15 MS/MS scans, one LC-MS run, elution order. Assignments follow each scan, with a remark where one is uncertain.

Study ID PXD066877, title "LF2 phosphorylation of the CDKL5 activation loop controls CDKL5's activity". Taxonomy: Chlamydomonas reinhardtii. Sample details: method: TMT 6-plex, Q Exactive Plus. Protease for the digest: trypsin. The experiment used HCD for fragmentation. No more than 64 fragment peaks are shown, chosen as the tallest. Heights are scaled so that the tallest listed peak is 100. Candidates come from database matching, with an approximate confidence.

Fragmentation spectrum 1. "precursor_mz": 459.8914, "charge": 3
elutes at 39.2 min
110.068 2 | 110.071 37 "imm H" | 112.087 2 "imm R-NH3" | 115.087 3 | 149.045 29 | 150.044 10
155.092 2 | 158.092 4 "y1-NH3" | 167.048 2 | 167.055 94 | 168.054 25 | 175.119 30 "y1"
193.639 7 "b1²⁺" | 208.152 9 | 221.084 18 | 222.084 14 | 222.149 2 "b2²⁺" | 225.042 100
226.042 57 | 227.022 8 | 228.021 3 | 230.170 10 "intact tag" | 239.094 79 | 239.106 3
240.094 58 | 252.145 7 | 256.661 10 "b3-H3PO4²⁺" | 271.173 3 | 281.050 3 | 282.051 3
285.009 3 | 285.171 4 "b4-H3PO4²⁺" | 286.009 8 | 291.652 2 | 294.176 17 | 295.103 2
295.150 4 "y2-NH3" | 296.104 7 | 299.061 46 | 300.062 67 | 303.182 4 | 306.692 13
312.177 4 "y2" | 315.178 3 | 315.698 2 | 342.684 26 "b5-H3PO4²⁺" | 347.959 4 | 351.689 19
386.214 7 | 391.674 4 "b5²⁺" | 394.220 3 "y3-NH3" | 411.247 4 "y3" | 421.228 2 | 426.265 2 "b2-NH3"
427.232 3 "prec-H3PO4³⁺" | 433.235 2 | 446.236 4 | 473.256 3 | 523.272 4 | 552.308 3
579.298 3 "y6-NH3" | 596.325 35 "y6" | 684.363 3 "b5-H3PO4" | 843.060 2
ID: [TMT6plex]-RGS[Phospho]GDGGAVHR
Assignment confidence: 99%
Alternative assignments: none in contention
Modified residues: a TMT 6/10/11-plex tag on the N-terminus and phosphorylation on S3
Cleavages seen: 6 of 10
Taxon: Chlamydomonas reinhardtii

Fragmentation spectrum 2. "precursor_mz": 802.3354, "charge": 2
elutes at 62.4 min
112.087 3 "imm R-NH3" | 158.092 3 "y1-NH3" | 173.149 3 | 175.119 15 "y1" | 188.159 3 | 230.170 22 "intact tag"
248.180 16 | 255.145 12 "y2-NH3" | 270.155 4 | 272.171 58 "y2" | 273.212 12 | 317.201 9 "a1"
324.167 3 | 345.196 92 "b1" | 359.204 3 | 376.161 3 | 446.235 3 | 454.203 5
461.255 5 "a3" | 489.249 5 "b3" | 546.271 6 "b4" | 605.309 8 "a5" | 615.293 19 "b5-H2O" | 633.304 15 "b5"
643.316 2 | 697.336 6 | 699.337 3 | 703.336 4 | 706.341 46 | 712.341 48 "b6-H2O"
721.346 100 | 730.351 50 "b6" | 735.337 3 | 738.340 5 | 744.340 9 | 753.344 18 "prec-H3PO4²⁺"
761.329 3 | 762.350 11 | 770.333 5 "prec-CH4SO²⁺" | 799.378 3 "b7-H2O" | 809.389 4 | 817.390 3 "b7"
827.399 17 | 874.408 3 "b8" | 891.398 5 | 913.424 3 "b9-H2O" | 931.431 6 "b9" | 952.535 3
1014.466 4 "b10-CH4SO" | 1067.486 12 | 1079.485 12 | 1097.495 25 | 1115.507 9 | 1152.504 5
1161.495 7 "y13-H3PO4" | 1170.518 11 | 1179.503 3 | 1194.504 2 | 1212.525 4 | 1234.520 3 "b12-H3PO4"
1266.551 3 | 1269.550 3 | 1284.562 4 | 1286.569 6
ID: [TMT6plex]-DGSGSPSGGM[Oxidation]SS[Phospho]PR
Assignment confidence: 45%
Alternative assignments: [TMT6plex]-DGSGSPSGGM[Oxidation]S[Phospho]SPR (prob. 45%); [TMT6plex]-DGSGS[Phospho]PSGGM[Oxidation]SSPR (prob. 5%)
The fragments leave the site open.

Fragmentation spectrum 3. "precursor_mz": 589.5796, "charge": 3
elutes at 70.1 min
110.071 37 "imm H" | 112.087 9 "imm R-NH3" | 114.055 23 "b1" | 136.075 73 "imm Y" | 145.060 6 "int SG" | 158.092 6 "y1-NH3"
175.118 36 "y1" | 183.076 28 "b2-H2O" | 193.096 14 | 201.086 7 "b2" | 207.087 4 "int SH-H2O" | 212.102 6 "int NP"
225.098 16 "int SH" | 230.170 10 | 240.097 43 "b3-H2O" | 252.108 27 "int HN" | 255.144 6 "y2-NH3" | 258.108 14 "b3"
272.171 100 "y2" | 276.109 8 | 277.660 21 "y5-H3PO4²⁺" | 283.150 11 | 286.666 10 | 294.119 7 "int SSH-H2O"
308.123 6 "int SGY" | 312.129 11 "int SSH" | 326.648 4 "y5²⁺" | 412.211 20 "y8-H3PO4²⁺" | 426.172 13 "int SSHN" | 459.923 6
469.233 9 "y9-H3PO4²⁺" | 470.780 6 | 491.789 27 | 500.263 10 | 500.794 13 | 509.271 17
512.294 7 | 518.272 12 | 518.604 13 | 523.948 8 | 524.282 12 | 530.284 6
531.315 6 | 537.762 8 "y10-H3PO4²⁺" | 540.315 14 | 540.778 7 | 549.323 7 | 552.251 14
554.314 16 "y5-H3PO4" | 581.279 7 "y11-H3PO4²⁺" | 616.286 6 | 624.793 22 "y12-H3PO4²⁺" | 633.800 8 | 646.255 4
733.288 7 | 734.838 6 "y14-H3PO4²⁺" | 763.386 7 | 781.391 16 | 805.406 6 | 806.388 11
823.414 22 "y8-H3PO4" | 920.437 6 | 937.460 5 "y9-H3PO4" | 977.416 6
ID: [Acetyl]-ASGYSSHNPGDGRS[Phospho]PR
Assignment confidence: 99%
Alternative assignments: none in contention
Modified residues: acetylation on the N-terminus and phosphorylation on S14
Cleavages seen: 6 of 15
Taxon: Chlamydomonas reinhardtii

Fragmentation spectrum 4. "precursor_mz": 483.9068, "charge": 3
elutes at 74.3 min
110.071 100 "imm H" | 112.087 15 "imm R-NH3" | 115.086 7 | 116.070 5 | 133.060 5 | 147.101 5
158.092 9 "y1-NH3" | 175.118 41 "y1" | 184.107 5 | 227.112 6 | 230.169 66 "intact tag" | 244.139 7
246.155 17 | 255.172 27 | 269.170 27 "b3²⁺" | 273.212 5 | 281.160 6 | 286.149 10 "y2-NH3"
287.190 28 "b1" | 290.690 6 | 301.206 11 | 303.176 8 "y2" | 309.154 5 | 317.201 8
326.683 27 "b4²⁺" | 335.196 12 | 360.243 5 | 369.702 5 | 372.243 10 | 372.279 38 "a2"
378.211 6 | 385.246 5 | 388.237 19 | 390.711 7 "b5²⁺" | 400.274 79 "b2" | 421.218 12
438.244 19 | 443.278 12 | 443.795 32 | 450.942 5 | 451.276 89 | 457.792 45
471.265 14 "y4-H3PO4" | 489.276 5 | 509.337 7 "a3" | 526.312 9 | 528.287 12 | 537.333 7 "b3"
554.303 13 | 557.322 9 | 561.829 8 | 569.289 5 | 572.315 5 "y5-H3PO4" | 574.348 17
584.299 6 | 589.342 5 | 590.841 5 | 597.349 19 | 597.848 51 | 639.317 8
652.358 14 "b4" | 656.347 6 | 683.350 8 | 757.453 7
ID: [TMT6plex]-GLHDQTS[Phospho]VQR
Assignment confidence: 50%
Alternative assignments: [TMT6plex]-GLHDQT[Phospho]SVQR (prob. 45%)
The fragments leave the site open.
Taxon: Chlamydomonas reinhardtii

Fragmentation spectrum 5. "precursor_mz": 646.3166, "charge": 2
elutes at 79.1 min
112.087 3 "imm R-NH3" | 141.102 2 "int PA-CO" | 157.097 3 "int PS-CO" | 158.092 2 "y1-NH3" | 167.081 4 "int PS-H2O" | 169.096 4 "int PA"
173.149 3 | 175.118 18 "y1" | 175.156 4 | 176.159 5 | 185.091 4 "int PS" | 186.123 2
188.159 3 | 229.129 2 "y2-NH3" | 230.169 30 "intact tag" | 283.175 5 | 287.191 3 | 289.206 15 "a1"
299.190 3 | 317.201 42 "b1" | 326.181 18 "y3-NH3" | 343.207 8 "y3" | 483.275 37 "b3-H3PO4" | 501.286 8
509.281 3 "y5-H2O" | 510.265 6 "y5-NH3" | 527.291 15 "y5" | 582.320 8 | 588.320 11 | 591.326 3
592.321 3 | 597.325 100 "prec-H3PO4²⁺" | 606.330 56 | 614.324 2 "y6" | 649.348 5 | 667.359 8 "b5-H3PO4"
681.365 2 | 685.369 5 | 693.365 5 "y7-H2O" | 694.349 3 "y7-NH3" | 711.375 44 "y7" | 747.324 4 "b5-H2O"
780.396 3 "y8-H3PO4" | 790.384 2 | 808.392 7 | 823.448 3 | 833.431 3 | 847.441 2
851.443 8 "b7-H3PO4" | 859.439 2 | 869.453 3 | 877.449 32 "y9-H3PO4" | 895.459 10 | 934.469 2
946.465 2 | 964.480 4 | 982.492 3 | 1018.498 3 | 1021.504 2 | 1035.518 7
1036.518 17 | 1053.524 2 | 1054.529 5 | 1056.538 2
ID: [TMT6plex]-SPS[Phospho]PSPSPAR
Assignment confidence: 98%
Alternative assignments: none in contention
Modified residues: a TMT 6/10/11-plex tag on the N-terminus and phosphorylation on S3
Cleavages seen: 6 of 9
Taxon: Chlamydomonas reinhardtii

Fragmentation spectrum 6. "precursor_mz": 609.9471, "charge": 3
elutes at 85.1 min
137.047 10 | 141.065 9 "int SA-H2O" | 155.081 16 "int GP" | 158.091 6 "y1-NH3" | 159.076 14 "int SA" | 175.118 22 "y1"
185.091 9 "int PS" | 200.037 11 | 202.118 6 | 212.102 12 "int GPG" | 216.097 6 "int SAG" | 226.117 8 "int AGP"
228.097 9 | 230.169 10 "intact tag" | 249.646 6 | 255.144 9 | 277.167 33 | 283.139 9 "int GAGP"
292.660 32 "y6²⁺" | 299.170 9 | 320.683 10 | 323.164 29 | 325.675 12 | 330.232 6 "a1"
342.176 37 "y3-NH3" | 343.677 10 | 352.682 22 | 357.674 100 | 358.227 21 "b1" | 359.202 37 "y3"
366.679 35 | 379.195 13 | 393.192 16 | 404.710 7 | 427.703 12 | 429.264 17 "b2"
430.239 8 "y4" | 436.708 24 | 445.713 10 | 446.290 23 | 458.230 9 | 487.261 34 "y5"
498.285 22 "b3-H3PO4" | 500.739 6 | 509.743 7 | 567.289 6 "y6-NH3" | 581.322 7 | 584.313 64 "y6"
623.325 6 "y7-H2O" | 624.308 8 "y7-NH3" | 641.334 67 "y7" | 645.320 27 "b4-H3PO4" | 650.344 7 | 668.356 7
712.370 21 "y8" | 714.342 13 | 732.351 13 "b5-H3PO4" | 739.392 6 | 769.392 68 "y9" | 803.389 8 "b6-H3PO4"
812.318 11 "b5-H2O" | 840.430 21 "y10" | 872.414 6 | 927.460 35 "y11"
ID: [TMT6plex]-QAS[Phospho]M[Oxidation]SASAGAGPGAPSR
Assignment confidence: 99%
Alternative assignments: none in contention
Modified residues: a TMT 6/10/11-plex tag on the N-terminus, phosphorylation on S3 and oxidation on M4
Cleavages seen: 12 of 16
Taxon: Chlamydomonas reinhardtii

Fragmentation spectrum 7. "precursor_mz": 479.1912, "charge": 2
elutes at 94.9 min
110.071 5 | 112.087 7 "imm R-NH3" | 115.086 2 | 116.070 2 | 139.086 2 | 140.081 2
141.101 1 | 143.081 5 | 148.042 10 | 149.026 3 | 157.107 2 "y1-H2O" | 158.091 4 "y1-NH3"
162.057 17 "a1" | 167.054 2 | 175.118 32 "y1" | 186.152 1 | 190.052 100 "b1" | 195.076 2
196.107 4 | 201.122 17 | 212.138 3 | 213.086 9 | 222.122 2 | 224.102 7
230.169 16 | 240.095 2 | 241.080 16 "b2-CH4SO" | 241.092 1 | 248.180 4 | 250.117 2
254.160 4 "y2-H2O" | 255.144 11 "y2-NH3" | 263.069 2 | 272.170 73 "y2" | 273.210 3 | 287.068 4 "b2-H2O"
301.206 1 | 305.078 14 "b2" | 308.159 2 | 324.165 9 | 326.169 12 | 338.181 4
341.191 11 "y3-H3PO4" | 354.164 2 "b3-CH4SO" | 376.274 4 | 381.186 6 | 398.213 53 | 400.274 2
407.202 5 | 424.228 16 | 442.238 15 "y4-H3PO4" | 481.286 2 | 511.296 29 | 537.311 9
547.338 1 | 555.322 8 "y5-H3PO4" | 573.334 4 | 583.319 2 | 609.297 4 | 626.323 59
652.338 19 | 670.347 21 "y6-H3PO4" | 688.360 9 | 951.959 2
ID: [Acetyl]-M[Oxidation]DITS[Phospho]PR
Assignment confidence: 95%
Alternative assignments: none in contention
Modified residues: acetylation on the N-terminus, oxidation on M1 and phosphorylation on S5
Cleavages seen: 4 of 6
Taxon: Chlamydomonas reinhardtii

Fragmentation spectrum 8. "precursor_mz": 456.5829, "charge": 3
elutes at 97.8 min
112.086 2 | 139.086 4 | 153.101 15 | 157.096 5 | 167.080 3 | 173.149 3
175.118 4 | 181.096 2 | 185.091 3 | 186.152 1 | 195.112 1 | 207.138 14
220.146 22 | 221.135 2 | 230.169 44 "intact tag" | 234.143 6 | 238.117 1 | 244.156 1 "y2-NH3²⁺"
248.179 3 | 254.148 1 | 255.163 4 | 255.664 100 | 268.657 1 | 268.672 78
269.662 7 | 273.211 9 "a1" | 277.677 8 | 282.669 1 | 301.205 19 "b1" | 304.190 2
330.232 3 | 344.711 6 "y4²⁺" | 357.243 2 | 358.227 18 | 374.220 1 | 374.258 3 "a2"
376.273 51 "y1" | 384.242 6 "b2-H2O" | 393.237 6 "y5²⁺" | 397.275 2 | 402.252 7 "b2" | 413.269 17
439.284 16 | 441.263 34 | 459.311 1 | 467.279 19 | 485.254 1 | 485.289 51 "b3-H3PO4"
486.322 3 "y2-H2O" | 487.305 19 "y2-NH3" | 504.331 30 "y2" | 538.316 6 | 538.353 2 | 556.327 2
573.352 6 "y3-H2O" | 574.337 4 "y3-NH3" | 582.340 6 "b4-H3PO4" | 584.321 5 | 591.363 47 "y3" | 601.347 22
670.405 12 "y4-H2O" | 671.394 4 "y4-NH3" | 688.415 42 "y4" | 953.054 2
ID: [TMT6plex]-ATT[Phospho]PPSQK[TMT6plex]
Assignment confidence: 98%
Alternative assignments: none in contention
Modified residues: a TMT 6/10/11-plex tag on the N-terminus, phosphorylation on T3 and a TMT 6/10/11-plex tag on K8
Cleavages seen: 7 of 7
Taxon: Chlamydomonas reinhardtii

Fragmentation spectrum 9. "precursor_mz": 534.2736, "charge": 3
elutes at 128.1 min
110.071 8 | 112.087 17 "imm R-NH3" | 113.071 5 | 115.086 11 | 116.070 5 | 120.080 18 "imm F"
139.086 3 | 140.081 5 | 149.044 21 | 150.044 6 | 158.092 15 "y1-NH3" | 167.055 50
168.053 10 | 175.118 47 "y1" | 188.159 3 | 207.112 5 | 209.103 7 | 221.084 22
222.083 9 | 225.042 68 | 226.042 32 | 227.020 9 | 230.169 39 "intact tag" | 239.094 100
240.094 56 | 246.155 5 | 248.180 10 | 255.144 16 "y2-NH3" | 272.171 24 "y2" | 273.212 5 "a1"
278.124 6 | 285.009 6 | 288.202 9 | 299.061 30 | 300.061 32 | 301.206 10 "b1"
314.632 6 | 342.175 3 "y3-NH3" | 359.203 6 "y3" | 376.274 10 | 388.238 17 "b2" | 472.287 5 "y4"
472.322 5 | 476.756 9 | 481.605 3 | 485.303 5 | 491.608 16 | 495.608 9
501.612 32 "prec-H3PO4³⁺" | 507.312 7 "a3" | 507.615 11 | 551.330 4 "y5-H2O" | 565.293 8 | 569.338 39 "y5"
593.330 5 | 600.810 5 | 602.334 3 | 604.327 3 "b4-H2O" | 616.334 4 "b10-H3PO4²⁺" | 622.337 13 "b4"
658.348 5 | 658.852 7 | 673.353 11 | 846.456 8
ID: [TMT6plex]-ASFSSS[Phospho]RPLSPR
Assignment confidence: 60%
Alternative assignments: [TMT6plex]-ASFSS[Phospho]SRPLSPR (prob. 35%)
The fragments leave the site open.

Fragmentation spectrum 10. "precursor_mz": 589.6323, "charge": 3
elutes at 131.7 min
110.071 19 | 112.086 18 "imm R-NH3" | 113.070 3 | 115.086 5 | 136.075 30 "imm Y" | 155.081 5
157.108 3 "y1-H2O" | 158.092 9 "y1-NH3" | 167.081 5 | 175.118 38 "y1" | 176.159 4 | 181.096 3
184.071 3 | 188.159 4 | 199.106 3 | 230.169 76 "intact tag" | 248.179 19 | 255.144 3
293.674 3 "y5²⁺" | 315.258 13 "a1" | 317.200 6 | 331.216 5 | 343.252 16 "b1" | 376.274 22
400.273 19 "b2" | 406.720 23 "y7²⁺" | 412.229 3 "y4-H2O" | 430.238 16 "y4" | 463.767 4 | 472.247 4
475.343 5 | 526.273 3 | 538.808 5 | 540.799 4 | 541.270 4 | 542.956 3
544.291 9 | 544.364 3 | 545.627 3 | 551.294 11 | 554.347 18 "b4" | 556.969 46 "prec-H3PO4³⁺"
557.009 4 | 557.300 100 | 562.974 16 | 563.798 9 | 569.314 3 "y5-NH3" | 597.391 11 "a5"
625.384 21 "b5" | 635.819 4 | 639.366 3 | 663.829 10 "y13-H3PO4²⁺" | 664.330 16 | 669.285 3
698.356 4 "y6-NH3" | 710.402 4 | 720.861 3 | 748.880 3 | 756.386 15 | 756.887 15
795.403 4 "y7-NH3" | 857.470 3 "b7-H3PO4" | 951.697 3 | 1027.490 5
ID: [TMT6plex]-LGPGAYS[Phospho]PERPTGR
Assignment confidence: 99%
Alternative assignments: none in contention
Modified residues: a TMT 6/10/11-plex tag on the N-terminus and phosphorylation on S7
Cleavages seen: 8 of 13
Taxon: Chlamydomonas reinhardtii

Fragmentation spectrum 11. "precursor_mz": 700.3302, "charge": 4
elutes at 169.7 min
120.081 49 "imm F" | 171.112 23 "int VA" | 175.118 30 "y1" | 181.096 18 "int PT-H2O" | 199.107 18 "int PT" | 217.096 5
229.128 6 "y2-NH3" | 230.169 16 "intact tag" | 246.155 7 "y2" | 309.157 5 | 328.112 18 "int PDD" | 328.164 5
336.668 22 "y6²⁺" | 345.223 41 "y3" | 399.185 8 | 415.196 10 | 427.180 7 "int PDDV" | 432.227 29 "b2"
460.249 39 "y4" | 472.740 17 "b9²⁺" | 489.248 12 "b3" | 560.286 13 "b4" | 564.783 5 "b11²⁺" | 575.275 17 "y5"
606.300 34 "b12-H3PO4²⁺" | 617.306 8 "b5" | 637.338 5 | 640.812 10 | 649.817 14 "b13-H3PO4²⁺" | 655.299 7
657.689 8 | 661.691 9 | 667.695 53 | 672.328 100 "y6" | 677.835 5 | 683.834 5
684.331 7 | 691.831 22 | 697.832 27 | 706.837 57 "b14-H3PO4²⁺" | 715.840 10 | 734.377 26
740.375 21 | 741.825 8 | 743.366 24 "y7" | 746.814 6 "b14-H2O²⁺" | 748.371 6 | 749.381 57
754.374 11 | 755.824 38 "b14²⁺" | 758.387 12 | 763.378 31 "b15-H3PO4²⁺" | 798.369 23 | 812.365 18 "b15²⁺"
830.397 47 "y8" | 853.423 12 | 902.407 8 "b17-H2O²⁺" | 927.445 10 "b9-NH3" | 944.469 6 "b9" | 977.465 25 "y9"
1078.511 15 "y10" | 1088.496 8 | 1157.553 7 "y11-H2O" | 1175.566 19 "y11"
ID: [TMT6plex]-SDGAGGGGRPST[Phospho]SNLPTFSAPDDVAR
Assignment confidence: 55%
Alternative assignments: [TMT6plex]-SDGAGGGGRPSTS[Phospho]NLPTFSAPDDVAR (prob. 30%); [TMT6plex]-SDGAGGGGRPS[Phospho]TSNLPTFSAPDDVAR (prob. 10%)
The fragments leave the site open.
Taxon: Chlamydomonas reinhardtii

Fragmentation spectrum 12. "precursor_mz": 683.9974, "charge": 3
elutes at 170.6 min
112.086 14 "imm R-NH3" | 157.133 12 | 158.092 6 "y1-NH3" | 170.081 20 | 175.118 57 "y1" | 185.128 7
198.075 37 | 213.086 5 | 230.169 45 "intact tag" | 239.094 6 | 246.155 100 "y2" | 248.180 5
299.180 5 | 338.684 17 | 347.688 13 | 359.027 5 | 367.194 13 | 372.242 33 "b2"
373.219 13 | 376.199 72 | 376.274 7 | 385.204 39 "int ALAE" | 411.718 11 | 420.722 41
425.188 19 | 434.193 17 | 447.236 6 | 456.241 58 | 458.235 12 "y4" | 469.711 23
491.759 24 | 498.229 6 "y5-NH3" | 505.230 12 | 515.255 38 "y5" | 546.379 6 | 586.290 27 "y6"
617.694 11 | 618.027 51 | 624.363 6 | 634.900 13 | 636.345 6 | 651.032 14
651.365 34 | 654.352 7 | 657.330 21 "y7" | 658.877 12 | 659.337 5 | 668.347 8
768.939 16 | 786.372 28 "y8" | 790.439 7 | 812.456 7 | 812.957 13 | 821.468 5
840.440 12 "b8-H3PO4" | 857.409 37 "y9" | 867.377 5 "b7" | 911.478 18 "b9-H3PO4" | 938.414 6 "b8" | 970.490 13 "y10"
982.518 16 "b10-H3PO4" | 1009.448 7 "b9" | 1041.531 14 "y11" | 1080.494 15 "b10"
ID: [TMT6plex]-AAPS[Phospho]SSGAAALAEAAGPDAR
Assignment confidence: 50%
Alternative assignments: [TMT6plex]-AAPSS[Phospho]SGAAALAEAAGPDAR (prob. 35%); [TMT6plex]-AAPSSS[Phospho]GAAALAEAAGPDAR (prob. 10%)
The fragments leave the site open.
Taxon: Chlamydomonas reinhardtii

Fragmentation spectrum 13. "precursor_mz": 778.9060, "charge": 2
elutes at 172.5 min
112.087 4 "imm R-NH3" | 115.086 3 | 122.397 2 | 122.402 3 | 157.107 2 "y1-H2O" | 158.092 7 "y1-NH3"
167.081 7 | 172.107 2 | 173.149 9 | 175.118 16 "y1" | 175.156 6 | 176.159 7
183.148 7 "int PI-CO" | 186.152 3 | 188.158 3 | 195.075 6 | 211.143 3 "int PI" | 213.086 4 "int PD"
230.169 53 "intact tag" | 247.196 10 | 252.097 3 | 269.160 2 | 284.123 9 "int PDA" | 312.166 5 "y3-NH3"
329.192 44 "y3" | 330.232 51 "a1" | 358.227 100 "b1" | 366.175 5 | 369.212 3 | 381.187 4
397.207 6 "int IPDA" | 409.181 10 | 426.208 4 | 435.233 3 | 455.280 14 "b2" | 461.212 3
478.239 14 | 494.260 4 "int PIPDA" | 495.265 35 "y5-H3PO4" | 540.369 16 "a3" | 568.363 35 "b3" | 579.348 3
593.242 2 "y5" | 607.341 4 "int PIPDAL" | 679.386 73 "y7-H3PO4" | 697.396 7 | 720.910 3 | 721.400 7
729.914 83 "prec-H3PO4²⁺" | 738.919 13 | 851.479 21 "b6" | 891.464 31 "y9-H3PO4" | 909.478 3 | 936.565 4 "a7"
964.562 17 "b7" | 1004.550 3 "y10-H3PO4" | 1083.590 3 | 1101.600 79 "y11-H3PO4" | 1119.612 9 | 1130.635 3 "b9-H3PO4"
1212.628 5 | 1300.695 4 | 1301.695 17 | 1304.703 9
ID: [TMT6plex]-QPIPDALPS[Phospho]PGR
Assignment confidence: 99%
Alternative assignments: none in contention
Modified residues: a TMT 6/10/11-plex tag on the N-terminus and phosphorylation on S9
Cleavages seen: 7 of 11
Taxon: Chlamydomonas reinhardtii

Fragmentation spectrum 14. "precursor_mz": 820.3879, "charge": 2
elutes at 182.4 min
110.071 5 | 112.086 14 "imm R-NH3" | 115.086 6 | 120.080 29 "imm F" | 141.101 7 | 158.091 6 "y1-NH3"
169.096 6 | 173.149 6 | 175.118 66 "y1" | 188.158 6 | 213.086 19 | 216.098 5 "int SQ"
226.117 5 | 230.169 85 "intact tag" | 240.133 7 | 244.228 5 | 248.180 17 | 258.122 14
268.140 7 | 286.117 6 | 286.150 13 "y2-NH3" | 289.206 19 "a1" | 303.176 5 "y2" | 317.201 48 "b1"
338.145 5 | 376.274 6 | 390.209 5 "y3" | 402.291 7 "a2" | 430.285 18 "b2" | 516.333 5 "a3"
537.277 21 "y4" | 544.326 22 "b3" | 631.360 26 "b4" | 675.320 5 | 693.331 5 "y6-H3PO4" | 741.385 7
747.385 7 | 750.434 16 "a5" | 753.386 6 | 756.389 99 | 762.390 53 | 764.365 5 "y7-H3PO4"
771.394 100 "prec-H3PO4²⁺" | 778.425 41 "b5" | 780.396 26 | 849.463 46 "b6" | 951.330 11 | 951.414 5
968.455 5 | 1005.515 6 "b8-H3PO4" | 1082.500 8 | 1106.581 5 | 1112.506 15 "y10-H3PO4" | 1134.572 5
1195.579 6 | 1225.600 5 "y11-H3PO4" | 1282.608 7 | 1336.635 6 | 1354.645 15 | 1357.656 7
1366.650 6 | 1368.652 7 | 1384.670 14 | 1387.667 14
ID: [TMT6plex]-SINSFASS[Phospho]FSQR
Assignment confidence: 90%
Alternative assignments: [TMT6plex]-SINSFAS[Phospho]SFSQR (prob. 10%)
The fragments leave the site open.
Modified residues: a TMT 6/10/11-plex tag on the N-terminus and phosphorylation on S8
Cleavages seen: 10 of 11
Taxon: Chlamydomonas reinhardtii

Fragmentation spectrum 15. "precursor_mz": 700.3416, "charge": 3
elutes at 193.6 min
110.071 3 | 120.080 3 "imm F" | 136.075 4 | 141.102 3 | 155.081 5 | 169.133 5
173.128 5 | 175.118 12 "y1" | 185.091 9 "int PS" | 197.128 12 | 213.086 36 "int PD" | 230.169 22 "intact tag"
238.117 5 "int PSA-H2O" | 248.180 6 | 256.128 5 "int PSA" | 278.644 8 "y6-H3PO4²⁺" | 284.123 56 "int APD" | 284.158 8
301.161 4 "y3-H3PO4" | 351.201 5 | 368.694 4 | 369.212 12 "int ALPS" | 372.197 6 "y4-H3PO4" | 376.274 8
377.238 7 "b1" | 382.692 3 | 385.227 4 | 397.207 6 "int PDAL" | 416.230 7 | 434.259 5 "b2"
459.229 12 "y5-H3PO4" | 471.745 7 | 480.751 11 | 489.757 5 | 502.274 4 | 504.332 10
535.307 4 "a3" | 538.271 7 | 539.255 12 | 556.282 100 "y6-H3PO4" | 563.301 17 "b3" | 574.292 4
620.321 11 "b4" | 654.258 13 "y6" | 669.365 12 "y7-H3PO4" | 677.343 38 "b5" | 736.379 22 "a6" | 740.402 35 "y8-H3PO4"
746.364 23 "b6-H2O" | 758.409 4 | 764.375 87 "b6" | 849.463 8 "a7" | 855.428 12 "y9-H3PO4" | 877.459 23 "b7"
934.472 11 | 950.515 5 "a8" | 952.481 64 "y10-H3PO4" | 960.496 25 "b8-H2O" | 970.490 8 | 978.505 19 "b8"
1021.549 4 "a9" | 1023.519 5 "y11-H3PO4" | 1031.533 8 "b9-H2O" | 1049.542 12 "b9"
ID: [TMT6plex]-FGEGGSLTAPDALPSAGS[Phospho]R
Assignment confidence: 90%
Alternative assignments: [TMT6plex]-FGEGGSLTAPDALPS[Phospho]AGSR (prob. 5%)
The fragments leave the site open.
Modified residues: a TMT 6/10/11-plex tag on the N-terminus and phosphorylation on S18
Cleavages seen: 11 of 18
Taxon: Chlamydomonas reinhardtii